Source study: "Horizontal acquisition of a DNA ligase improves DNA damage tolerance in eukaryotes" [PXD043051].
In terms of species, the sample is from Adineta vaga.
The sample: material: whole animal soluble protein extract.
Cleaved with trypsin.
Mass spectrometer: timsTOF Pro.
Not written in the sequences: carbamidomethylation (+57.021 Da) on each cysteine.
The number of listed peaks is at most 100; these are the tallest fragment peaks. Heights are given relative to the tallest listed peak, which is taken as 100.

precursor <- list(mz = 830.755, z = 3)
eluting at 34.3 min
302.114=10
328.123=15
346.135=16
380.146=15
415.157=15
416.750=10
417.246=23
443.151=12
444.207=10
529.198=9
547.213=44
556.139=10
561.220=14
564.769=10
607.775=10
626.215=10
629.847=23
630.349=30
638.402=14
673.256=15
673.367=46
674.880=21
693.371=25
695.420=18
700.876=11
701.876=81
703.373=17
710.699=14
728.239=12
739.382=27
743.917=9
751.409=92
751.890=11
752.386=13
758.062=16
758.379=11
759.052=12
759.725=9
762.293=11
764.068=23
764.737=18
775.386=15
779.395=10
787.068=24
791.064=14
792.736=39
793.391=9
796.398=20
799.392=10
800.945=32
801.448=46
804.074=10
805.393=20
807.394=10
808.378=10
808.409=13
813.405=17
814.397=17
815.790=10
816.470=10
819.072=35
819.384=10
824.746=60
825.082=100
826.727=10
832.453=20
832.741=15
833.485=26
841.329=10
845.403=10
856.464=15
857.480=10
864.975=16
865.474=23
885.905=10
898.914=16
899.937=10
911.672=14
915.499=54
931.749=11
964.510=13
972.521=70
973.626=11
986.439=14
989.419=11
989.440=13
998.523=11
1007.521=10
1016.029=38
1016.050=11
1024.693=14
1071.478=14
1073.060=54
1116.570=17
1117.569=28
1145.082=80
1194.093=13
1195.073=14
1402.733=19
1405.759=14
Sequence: NSGSNSNTQLVGSPTDVHGHLLQK
Certainty: 0.90
PTMs: none; Calculated monoisotopic mass: 2489.2259 Da; Matched intensity: 39%; Bonds covered: 12 of 23; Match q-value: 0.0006; Precursor neutral mass: 2489.243 Da; Residues the ladder does not order: L10-V17, H20-K24
Annotated peaks: 825.08 = precursor-17^3+; 1145.08 = y22^2+; 972.52 = y18^2+; 824.75 = precursor-18^3+; 915.50 = y17^2+; 1073.06 = y20^2+; 801.45 = y15^2+ M+1; 547.21 = b6; 792.74 = y23^3+; 1016.03 = y19^2+; 800.95 = y15^2+; 865.47 = y16^2+ M+1; 695.42 = y6; 1116.57 = y21^2+; 864.98 = y16^2+; 346.14 = b4; 328.12 = b4-18; 856.46 = y16-17^2+; 638.40 = y5; 986.44 = b20-18^2+; 443.15 = b5-17; 762.29 = b8; 416.75 = y7^2+; 1007.52 = y19-17^2+; 529.20 = b6-18